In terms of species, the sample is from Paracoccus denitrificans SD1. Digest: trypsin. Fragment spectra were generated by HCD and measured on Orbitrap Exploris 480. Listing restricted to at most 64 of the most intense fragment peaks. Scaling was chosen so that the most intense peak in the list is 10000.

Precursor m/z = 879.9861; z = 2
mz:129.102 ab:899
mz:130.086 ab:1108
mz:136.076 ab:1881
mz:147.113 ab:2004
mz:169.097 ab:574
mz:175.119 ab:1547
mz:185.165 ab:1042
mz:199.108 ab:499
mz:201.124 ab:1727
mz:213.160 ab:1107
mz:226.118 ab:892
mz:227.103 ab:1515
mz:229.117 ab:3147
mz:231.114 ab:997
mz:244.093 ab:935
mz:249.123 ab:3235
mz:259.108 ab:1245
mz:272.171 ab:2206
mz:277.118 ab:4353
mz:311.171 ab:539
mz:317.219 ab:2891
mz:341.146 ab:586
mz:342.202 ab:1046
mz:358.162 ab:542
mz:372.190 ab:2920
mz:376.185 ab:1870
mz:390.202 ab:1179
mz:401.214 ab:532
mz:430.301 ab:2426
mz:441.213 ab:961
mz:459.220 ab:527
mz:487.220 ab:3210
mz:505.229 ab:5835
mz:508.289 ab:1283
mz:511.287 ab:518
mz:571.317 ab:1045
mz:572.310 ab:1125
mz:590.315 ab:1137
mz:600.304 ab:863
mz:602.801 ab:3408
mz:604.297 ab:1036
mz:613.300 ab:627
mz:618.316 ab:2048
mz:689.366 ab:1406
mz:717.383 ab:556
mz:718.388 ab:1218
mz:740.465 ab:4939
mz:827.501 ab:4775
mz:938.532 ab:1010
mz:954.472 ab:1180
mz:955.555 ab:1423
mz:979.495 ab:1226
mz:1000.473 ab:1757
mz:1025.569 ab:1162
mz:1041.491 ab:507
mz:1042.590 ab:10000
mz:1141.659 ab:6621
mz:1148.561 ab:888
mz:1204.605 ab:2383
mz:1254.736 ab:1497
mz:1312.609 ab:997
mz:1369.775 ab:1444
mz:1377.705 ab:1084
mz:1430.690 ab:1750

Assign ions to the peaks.
1042.590 is y10 | 1141.659 is y11 | 505.229 is b4 | 740.465 is y7 | 827.501 is y8 | 277.118 is b2 | 249.123 is a2 | 487.220 is b4-H2O | 229.117 is internal LD | 372.190 is b3-H2O | 317.219 is y3 | 430.301 is y4 | 618.316 is b5 | 147.113 is y1 | 376.185 is internal FLD | 201.124 is internal LD-CO | 1254.736 is y12 | 1369.775 is y13 | 955.555 is y9 | 259.108 is b2-H2O | 390.202 is b3 | 1025.569 is y10-NH3 | 590.315 is a5 | 130.086 is y1-NH3 | 213.160 is internal IV | 342.202 is internal LDI | 185.165 is internal IV-CO | 938.532 is y9-NH3 | 129.102 is y1-H2O | 600.304 is b5-H2O | 717.383 is b6 | 311.171 is internal PNV

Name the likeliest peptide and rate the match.
EFLDIVSQSPNVIGIK 0.99

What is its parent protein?
Dihydrodipicolinate synthetase (Pden_4753, A1BBC0), residues 151 to 166.

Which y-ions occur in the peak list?
y1, y3, y4, y7, y8, y9, y10, y11, y12 and y13.